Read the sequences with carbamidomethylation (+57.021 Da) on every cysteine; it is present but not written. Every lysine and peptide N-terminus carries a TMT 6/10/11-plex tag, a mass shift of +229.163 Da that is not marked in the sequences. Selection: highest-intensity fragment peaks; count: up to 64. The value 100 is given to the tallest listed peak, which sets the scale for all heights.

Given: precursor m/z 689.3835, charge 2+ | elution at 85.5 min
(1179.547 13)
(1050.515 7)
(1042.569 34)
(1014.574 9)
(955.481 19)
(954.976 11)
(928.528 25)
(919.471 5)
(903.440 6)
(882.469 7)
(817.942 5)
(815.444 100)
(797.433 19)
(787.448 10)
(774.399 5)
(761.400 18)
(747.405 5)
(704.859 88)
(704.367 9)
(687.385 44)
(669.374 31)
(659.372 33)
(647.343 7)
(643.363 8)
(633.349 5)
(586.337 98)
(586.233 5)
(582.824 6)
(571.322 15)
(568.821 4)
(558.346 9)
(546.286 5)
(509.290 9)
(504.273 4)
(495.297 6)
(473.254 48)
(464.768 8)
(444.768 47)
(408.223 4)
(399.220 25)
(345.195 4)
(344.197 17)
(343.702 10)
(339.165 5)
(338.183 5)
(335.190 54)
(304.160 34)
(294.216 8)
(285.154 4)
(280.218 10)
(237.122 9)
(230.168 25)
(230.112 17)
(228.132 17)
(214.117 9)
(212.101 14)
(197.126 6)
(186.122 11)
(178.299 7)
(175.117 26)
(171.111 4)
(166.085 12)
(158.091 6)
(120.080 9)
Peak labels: y1 166.09, y2 237.12, b1 345.20, b3 473.25, b4 586.34, b5 687.39, b6 815.44, b7 928.53, b8 1042.57, y5-NH3 546.29, b5-H2O 669.37, b6-H2O 797.43, a4 558.35, a6 787.45, a8 1014.57, internal-NVA 285.15, immonium F 120.08, tag ion 230.17
Shortlist:
1. DGALTQLNVAF, probability 99%
Mods: only the fixed ones
Monoisotopic mass: 1376.7503 Da
Precursor mass error: +1.6 ppm
Bonds covered: 9 of 10
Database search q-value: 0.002
Precursor neutral mass: 1376.752 Da
Order not shown by the fragments: G2-A3

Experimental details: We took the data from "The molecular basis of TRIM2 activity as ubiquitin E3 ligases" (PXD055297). The study's record names Homo sapiens and Mus musculus. Sample details: method: TMT isobaric labelling, high pH reversed-phase fractionation, nanoLC-MS/MS DDA; fraction: fraction 11. Proteins were cut into peptides with trypsin. Precursors were fragmented using HCD.